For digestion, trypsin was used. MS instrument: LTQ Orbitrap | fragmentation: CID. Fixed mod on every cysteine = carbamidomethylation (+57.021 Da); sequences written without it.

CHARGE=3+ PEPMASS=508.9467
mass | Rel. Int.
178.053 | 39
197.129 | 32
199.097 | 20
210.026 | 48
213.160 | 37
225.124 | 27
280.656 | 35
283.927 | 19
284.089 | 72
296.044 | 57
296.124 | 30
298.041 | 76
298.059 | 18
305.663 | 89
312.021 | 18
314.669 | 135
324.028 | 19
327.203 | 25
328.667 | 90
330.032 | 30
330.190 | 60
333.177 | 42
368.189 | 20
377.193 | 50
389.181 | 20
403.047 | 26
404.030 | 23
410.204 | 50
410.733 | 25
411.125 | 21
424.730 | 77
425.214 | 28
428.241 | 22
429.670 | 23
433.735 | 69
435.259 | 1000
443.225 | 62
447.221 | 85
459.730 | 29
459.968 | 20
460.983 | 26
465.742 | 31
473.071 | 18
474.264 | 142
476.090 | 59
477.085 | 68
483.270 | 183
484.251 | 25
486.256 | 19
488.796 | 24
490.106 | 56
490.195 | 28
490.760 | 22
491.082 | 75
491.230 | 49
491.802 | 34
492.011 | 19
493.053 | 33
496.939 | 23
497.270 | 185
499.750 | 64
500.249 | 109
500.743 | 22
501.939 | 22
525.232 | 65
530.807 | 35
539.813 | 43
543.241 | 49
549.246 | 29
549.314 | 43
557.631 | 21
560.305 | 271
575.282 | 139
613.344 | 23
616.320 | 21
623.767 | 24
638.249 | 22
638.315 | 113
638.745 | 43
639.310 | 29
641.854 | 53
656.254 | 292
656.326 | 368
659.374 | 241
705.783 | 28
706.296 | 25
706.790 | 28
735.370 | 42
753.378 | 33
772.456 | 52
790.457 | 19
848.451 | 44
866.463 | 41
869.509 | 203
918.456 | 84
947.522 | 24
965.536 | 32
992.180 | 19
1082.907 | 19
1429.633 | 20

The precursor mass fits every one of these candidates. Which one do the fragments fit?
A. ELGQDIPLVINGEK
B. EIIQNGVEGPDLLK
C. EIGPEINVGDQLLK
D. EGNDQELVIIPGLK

Candidate A. Match counts for b and y ions: 18 for A, 1 for B, 4 for C and 0 for D.

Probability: 99%
Annotated peaks:
y3 +GEK 333.177
y4 +N 447.221
y5 +I 560.305
y5++ 280.656
y6 +V 659.374
y6++ 330.190
y7 +L 772.456
y8 +P 869.509
y8++ 435.259
y9++ +I 491.802
y10++ +D 549.314
y11++ +Q 613.344
y12++ +G 641.854
y12+++ 428.241
b5 543.241
b6 +I 656.326
b7 +P 753.378
b8 +L 866.463
b9 +V 965.536
b2-H2O 225.124
b4-H2O 410.204
b5-H2O 525.232
b6-H2O 638.315
b7-H2O 735.370
b8-H2O 848.451
b9-H2O 947.522
int LV 213.160
int VIN 327.203